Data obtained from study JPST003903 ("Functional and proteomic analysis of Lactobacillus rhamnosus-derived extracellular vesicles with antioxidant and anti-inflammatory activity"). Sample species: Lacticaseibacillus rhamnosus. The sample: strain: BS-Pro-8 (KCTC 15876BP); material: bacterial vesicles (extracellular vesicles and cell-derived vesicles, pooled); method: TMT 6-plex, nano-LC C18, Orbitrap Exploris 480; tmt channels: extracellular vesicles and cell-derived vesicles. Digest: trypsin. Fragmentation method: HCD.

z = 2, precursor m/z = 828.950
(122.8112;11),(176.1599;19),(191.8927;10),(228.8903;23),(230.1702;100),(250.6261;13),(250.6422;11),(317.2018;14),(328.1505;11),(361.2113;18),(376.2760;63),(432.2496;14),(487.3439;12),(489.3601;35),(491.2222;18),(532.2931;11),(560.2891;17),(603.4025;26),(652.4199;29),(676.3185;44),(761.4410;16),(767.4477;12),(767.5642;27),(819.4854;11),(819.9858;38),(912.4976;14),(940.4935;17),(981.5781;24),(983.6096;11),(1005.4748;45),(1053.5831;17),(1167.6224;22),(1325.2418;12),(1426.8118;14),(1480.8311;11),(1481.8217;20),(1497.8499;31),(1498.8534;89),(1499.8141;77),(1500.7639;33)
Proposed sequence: [TMT6plex]-MAEDLTDYLK[TMT6plex] - 99%
Mods: a TMT 6/10/11-plex tag on the N-terminus and a TMT 6/10/11-plex tag on K10
Theoretical neutral mass: 1655.8846 Da
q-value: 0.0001
Residues whose order the peaks leave open: E3-D4, L5-T6
Ion assignments:
(122.8112;11) (?),(176.1599;19) (?),(191.8927;10) (?),(228.8903;23) (?),(230.1702;100) (cleaved tag),(250.6261;13) (?),(250.6422;11) (?),(317.2018;14) (?),(328.1505;11) (?),(361.2113;18) (b1),(376.2760;63) (y1),(432.2496;14) (b2),(487.3439;12) (?),(489.3601;35) (y2),(491.2222;18) (?),(532.2931;11) (?),(560.2891;17) (?),(603.4025;26) (?),(652.4199;29) (y3),(676.3185;44) (b4),(761.4410;16) (?),(767.4477;12) (y4),(767.5642;27) (?),(819.4854;11) (?),(819.9858;38) (?),(912.4976;14) (?),(940.4935;17) (?),(981.5781;24) (y6),(983.6096;11) (?),(1005.4748;45) (b7),(1053.5831;17) (?),(1167.6224;22) (?),(1325.2418;12) (?),(1426.8118;14) (?),(1480.8311;11) (?),(1481.8217;20) (?),(1497.8499;31) (?),(1498.8534;89) (?),(1499.8141;77) (?),(1500.7639;33) (?)